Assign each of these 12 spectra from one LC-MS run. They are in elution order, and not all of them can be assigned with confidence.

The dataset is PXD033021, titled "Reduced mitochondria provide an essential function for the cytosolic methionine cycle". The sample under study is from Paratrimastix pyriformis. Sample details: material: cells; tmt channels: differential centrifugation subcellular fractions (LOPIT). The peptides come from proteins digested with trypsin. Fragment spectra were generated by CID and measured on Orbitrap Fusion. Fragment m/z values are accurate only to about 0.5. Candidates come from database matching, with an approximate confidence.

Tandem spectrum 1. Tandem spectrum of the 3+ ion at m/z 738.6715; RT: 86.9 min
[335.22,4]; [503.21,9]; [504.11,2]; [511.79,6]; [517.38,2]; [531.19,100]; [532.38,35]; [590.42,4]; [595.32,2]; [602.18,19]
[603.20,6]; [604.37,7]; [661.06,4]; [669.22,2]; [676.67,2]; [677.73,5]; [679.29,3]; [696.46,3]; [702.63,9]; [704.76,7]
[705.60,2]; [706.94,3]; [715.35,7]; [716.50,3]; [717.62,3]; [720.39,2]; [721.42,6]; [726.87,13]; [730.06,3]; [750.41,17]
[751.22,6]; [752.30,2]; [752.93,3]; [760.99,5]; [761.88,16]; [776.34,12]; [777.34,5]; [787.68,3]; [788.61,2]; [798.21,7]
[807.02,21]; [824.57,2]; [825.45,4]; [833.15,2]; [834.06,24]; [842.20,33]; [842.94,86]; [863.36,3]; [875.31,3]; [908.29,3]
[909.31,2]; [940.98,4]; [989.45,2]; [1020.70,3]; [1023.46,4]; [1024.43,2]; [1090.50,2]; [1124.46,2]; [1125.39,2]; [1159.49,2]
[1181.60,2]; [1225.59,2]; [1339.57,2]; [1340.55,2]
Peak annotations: 335.22 y2 | 531.19 y4 | 602.18 y5 | 715.35 y6 | 875.31 y7 | 989.45 y8 | 1090.50 y9 | 503.21 b2 | 776.34 b5 | 863.36 b6 | 1023.46 b7 | 1124.46 b8 | 1339.57 b10 | 750.41 b11²⁺ | 807.02 b12²⁺ | 842.20 b13²⁺ | 504.11 b2+i | 532.38 y4+i | 603.20 y5+i | 716.50 y6+i | 777.34 b5+i | 1024.43 b7+i | 1340.55 b10+i
Hits:
1) [TMT6plex]-C[Carbamidomethyl]ISN[Deamidated]ASC[Carbamidomethyl]TTNC[Carbamidomethyl]LAPVC[Carbamidomethyl]R	95%
Mods: a TMT 6/10/11-plex tag on the N-terminus, carbamidomethylation on C1, deamidation on N4, carbamidomethylation on C7, carbamidomethylation on C11 and carbamidomethylation on C16

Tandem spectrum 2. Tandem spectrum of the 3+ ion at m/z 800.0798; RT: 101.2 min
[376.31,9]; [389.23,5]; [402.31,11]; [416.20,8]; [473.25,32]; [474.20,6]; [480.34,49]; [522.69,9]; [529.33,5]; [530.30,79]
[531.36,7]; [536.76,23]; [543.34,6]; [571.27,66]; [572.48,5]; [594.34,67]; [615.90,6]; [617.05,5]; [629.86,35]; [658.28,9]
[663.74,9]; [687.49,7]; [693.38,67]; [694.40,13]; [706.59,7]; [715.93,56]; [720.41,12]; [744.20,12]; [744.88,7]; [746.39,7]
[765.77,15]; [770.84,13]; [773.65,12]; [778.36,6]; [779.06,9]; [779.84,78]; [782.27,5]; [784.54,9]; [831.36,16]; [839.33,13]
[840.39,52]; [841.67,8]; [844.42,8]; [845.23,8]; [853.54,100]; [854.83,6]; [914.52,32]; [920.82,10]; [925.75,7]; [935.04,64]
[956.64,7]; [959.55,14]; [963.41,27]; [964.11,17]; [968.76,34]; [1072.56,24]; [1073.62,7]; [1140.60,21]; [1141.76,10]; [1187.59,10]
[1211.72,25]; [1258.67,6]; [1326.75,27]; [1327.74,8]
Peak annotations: 376.31 y1 | 473.25 y2 | 530.30 y3 | 693.38 y4 | 840.39 y5 | 968.76 y7 | 1140.60 y9 | 1211.72 y10 | 1326.75 y11 | 663.74 y11²⁺ | 720.41 y12²⁺ | 784.54 y13²⁺ | 914.52 y15²⁺ | 831.36 b5 | 959.55 b6 | 480.34 b6²⁺ | 1072.56 b7 | 536.76 b7²⁺ | 1187.59 b8 | 594.34 b8²⁺ | 1258.67 b9 | 629.86 b9²⁺ | 658.28 b10²⁺ | 715.93 b11²⁺ | 744.20 b12²⁺ | 779.84 b13²⁺ | 853.54 b14²⁺ | 935.04 b15²⁺ | 963.41 b16²⁺ | 770.84 b13-H2O²⁺ | 844.42 b14-H2O²⁺ | 543.34 a3 | 571.27 b3 or y9²⁺ | 474.20 y2+i | 531.36 y3+i | 694.40 y4+i | 1073.62 b7+i | 1141.76 y9+i | 1327.74 y11+i
Hits:
1) [TMT6plex]-FGHPYQIN[Deamidated]AGDGAFYGPK[TMT6plex]	99%
Mods: a TMT 6/10/11-plex tag on the N-terminus, deamidation on N8 and a TMT 6/10/11-plex tag on K18

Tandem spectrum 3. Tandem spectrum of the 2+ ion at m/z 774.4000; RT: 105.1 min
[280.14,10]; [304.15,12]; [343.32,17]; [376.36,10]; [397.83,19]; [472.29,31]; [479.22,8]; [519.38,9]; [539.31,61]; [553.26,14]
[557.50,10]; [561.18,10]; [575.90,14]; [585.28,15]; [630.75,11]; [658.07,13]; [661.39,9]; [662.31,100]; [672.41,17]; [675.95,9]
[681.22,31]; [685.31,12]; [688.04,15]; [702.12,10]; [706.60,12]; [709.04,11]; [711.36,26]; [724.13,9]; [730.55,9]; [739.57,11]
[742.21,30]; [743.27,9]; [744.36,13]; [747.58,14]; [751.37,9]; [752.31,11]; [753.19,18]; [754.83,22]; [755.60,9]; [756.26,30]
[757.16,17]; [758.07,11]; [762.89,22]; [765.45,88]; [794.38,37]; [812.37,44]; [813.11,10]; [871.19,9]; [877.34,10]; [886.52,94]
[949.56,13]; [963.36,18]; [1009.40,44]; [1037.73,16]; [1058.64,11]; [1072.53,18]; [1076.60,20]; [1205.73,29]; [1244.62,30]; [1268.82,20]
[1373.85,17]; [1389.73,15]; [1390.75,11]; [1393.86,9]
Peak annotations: 304.15 y2 | 561.18 y5 | 662.31 y6 | 963.36 y8 | 1076.60 y9 | 343.32 b1 | 472.29 b2 | 585.28 b3 | 886.52 b5 | 1058.64 b7 | 1244.62 b9 | 557.50 a3 | 765.45 parent-H2O²⁺
Hits:
1) [TMT6plex]-LEIWDTAGQ[Deamidated]ER	98%
Mods: a TMT 6/10/11-plex tag on the N-terminus and deamidation on Q9

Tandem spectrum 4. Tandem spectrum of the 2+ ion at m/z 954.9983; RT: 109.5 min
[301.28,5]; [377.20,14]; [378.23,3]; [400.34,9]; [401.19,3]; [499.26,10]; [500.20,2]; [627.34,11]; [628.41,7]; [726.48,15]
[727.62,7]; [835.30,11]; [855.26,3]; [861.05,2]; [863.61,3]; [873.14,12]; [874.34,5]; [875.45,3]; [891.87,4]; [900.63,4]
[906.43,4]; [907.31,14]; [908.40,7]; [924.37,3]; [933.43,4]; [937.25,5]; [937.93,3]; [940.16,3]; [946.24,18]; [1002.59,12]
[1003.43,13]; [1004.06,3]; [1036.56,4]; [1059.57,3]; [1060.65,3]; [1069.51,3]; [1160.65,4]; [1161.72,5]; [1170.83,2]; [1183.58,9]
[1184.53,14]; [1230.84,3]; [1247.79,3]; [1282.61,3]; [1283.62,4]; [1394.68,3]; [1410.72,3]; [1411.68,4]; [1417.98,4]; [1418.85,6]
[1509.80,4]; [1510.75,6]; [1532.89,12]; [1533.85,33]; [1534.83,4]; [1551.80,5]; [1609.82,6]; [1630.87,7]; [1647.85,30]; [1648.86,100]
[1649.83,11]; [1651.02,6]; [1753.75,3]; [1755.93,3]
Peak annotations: 377.20 y3 | 907.31 y9 | 1036.56 y10 | 1183.58 y11 | 1282.61 y12 | 1410.72 y13 | 1509.80 y14 | 301.28 b1 | 400.34 b2 | 499.26 b3 | 627.34 b4 | 726.48 b5 | 1002.59 b7 | 1059.57 b8 | 1160.65 b9 | 1247.79 b10 | 1417.98 b12 | 1532.89 b13 | 1647.85 b14 | 1230.84 b10-NH3 | 1630.87 b14-NH3 | 946.24 parent-H2O²⁺ | 378.23 y3+i | 401.19 b2+i | 500.20 b3+i | 727.62 b5+i | 908.40 y9+i
Hits:
1) [TMT6plex]-AVVQVFEGTSGIDN[Deamidated]SR	98%
Mods: a TMT 6/10/11-plex tag on the N-terminus and deamidation on N14

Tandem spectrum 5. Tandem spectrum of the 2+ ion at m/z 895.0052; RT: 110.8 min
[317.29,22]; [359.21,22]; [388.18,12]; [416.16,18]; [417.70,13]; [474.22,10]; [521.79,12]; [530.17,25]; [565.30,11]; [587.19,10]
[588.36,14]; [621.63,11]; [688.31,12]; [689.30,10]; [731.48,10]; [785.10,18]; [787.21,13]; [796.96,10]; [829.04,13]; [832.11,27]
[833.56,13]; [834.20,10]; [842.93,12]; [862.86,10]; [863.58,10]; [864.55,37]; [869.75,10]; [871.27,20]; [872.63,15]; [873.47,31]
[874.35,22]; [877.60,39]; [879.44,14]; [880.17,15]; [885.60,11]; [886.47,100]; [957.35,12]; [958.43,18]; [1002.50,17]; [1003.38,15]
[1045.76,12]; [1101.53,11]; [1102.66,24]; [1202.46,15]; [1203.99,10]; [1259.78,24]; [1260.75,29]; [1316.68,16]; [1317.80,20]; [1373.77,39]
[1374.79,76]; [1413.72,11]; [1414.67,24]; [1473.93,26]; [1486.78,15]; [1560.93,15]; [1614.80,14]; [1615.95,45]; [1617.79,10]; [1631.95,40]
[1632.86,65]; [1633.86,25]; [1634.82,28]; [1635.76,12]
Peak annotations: 787.21 y7 | 957.35 y9 | 1101.53 y11 | 1202.46 y12 | 1316.68 y14 | 1373.77 y15 | 317.29 b1 | 416.16 b2 | 587.19 b5 | 688.31 b6 | 1002.50 b10 | 1614.80 b16 | 871.27 b9-H2O | 388.18 a2 | 530.17 y4 or b4 | 1259.78 y13 or b13
Hits:
1) [TMT6plex]-SVGGGTGSGLGSLLLER	99%
Mods: a TMT 6/10/11-plex tag on the N-terminus

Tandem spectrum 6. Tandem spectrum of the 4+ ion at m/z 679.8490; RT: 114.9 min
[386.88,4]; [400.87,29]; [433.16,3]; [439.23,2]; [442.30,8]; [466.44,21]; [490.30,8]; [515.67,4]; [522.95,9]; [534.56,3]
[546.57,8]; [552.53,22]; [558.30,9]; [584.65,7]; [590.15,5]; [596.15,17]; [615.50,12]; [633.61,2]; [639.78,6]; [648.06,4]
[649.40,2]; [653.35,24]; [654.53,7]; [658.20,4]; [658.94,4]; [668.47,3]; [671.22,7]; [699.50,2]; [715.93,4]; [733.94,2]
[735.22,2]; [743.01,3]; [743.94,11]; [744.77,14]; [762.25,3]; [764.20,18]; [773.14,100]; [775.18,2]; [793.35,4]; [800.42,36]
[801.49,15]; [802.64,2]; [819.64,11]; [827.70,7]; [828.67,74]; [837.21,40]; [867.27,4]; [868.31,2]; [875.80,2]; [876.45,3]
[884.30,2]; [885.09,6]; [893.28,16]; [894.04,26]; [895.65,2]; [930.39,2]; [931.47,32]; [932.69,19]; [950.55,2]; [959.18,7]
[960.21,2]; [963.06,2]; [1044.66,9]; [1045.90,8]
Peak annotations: 490.30 y3 | 793.35 y6 | 930.39 y7 | 658.20 y10²⁺ | 715.93 y11²⁺ | 744.77 y12²⁺ | 773.14 y13²⁺ | 837.21 y14²⁺ | 558.30 y14³⁺ | 893.28 y15²⁺ | 596.15 y15³⁺ | 442.30 b2 | 653.35 b4 | 800.42 b5 | 400.87 b5²⁺ | 931.47 b6 | 1044.66 b7 | 522.95 b7²⁺ | 615.50 b9²⁺ | 894.04 b14²⁺ | 654.53 b4+i | 801.49 b5+i
Hits:
1) [TMT6plex]-VIPNFMIQGGDFTHHN[Deamidated]GMGGK[TMT6plex]	90%
Mods: a TMT 6/10/11-plex tag on the N-terminus, deamidation on N16 and a TMT 6/10/11-plex tag on K21

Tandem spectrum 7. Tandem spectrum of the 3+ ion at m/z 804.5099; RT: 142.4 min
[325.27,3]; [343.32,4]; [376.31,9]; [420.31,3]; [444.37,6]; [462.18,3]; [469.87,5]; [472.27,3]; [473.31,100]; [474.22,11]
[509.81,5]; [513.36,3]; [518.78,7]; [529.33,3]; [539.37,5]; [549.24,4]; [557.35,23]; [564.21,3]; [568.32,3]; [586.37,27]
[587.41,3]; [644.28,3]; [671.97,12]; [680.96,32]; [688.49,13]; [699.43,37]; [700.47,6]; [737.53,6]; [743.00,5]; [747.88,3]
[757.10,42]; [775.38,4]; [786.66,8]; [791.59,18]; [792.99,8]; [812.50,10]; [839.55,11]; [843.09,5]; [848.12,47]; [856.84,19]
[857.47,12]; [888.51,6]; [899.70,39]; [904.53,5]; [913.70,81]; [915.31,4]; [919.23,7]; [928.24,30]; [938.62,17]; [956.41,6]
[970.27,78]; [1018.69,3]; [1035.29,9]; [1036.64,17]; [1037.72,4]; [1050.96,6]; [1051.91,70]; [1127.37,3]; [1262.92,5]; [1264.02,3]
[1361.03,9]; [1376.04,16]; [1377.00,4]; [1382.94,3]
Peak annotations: 376.31 y1 | 473.31 y2 | 586.37 y3 | 699.43 y4 | 812.50 y5 | 899.70 y6 | 1036.64 y7 | 1361.03 y10 | 680.96 y10²⁺ | 737.53 y11²⁺ | 928.24 y16²⁺ | 1035.29 y18²⁺ | 343.32 b1 | 444.37 b2 | 557.35 b3 | 839.55 b7 | 938.62 b8 | 1262.92 b11 | 1376.04 b12 | 688.49 b12²⁺ | 757.10 b13²⁺ | 856.84 b15²⁺ | 913.70 b16²⁺ | 970.27 b17²⁺ | 568.32 y3-H2O | 671.97 y10-H2O²⁺ | 539.37 b3-H2O | 791.59 b14-H2O²⁺ | 848.12 b15-H2O²⁺ | 904.53 b16-H2O²⁺ | 529.33 a3 | 474.22 y2+i | 587.41 y3+i | 700.47 y4+i | 1037.72 y7+i | 1264.02 b11+i | 1377.00 b12+i
Hits:
1) [TMT6plex]-ITIPAGGVLPNIHSILLPK[TMT6plex]	99%
Mods: a TMT 6/10/11-plex tag on the N-terminus and a TMT 6/10/11-plex tag on K19

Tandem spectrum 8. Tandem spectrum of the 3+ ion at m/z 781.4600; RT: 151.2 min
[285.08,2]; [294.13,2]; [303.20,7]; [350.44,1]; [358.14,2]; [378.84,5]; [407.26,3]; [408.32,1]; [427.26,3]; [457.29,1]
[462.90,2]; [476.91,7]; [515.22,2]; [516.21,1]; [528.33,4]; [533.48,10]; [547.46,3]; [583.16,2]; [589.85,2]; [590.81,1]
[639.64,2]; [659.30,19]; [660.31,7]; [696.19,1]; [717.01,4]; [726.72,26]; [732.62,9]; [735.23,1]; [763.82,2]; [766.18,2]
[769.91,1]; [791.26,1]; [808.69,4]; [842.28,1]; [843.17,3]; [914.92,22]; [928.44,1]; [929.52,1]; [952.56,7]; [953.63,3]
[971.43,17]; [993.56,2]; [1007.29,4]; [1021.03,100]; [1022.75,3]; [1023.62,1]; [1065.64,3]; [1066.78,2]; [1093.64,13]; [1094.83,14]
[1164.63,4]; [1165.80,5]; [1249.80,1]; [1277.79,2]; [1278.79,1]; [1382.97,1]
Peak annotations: 303.20 y2 | 515.22 y4 | 1093.64 y9 | 547.46 y9²⁺ | 1164.63 y10 | 639.64 y11²⁺ | 457.29 b2 | 528.33 b3 | 659.30 b4 | 952.56 b7 | 1065.64 b8 | 533.48 b8²⁺ | 589.85 b9²⁺ | 1249.80 b10 | 808.69 b13²⁺ | 914.92 b15²⁺ | 971.43 b16²⁺ | 1021.03 b17²⁺ | 726.72 b18³⁺ | 660.31 b4+i | 953.63 b7+i | 1066.78 b8+i
Hits:
1) [TMT6plex]-QVAMPPVLLAPIRPDIVHF	99%
Mods: a TMT 6/10/11-plex tag on the N-terminus

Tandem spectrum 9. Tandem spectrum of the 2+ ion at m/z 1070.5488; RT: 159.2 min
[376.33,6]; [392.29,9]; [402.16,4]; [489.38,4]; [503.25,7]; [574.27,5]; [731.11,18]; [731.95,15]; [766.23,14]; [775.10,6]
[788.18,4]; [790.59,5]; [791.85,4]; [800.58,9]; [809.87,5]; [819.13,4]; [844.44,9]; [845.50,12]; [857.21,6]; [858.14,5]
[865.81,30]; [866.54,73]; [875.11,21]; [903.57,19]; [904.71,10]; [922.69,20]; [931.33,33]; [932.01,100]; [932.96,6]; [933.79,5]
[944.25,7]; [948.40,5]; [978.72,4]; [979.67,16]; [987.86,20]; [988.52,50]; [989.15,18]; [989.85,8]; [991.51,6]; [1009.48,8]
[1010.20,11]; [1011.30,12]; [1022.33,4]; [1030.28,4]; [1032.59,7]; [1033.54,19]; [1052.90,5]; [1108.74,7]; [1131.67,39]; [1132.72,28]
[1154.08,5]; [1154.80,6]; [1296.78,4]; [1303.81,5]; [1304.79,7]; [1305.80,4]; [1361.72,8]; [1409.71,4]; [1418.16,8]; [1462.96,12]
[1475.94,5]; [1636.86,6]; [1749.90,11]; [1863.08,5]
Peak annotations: 392.29 y3 | 1009.48 y10 | 1108.74 y11 | 402.16 b2 | 503.25 b3 | 903.57 b7 | 1032.59 b8 | 1131.67 b9 | 1303.81 b11 | 991.51 y10-H2O | 904.71 b7+i | 1132.72 b9+i
Hits:
1) [TMT6plex]-TATAVDDEVGDGTSSIILF	90%
Mods: a TMT 6/10/11-plex tag on the N-terminus

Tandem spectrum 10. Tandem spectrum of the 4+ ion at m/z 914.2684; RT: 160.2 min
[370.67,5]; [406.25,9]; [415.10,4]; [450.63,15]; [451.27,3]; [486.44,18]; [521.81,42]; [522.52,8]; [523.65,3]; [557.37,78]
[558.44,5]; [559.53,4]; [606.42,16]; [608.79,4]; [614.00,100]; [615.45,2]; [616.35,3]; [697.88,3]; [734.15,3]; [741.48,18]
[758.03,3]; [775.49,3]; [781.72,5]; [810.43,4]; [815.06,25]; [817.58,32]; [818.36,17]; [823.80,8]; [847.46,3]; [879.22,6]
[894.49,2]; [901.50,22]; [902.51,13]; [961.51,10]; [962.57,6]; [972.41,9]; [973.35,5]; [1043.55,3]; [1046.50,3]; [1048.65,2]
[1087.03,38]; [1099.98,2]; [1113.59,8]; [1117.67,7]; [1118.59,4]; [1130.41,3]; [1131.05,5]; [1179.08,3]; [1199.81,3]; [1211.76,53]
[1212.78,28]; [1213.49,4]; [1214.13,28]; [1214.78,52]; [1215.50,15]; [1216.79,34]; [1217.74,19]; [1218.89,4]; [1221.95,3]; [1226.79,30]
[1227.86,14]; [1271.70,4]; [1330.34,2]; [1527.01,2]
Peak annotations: 901.50 y9 | 972.41 y10 | 1043.55 y11 | 1211.76 y13 | 606.42 y13²⁺ | 1087.03 y23²⁺ | 1130.41 y24²⁺ | 1214.13 y26²⁺ | 486.44 b8²⁺ | 521.81 b9²⁺ | 1113.59 b10 | 557.37 b10²⁺ | 1226.79 b11 | 614.00 b11²⁺ | 1221.95 b24²⁺ | 741.48 b5-NH3 or b14²⁺ | 902.51 y9+i | 973.35 y10+i | 1212.78 y13+i | 1227.86 b11+i
Hits:
1) [TMT6plex]-DLQATAAAAALPASPLPTPTLAAVPAAAPASLSSALR via the M+1 peak	90%
Mods: a TMT 6/10/11-plex tag on the N-terminus

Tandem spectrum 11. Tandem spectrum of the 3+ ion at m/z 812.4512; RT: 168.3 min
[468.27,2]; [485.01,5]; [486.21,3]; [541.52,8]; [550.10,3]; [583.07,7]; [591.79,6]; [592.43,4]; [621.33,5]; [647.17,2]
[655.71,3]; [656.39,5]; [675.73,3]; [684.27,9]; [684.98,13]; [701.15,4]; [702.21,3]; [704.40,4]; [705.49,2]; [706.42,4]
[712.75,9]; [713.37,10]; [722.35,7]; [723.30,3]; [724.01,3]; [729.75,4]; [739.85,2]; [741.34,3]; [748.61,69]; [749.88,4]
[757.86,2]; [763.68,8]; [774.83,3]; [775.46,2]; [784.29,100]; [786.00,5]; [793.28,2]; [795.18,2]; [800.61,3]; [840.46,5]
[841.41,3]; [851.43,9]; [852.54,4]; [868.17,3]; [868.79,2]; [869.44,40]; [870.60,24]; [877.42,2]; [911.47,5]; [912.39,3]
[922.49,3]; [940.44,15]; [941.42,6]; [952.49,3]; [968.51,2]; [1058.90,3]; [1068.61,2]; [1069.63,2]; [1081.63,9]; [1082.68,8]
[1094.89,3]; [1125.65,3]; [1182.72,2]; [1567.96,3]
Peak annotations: 869.44 y10 | 940.44 y11 | 1068.61 y13 | 1125.65 y14 | 741.34 b5 | 840.46 b6 | 911.47 b7 | 968.51 b8 | 1081.63 b9 | 1182.72 b10 | 712.75 b13²⁺ | 748.61 b14²⁺ | 784.29 b15²⁺ | 851.43 y10-H2O | 922.49 y11-H2O | 684.27 b12²⁺ or y8-NH3 | 841.41 b6+i | 852.54 y10-H2O+i | 870.60 y10+i | 941.42 y11+i | 1082.68 b9+i
Hits:
1) [TMT6plex]-VALDIVAGLTQGGAAPAPAAAAATE	90%
Mods: a TMT 6/10/11-plex tag on the N-terminus

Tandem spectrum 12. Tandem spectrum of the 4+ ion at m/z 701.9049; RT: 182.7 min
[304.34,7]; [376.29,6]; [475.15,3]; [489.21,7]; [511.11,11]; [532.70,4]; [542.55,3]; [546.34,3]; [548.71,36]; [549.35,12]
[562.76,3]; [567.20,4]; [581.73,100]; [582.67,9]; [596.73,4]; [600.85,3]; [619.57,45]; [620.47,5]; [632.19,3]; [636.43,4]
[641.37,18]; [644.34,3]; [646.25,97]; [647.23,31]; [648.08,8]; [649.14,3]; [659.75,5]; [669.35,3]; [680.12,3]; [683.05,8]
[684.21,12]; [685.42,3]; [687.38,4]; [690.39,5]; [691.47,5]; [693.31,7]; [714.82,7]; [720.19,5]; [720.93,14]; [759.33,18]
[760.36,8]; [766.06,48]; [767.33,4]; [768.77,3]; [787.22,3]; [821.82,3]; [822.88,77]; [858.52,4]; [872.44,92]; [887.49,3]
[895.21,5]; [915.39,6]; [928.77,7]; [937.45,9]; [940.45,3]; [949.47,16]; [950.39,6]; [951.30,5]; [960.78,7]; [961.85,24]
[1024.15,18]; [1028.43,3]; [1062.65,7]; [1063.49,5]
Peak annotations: 549.35 y4 | 646.25 y5 | 759.33 y6 | 949.47 y7 | 1062.65 y8 | 766.06 b12²⁺ | 822.88 b13²⁺ | 872.44 b14²⁺ | 928.77 b15²⁺ | 636.43 b4-H2O | 647.23 y5+i | 760.36 y6+i | 950.39 y7+i | 1063.49 y8+i
Hits:
1) [TMT6plex]-LVVIAHDVDPIELVIW[Trp->Kynurenin]LPTLC[Carbamidomethyl]R	40%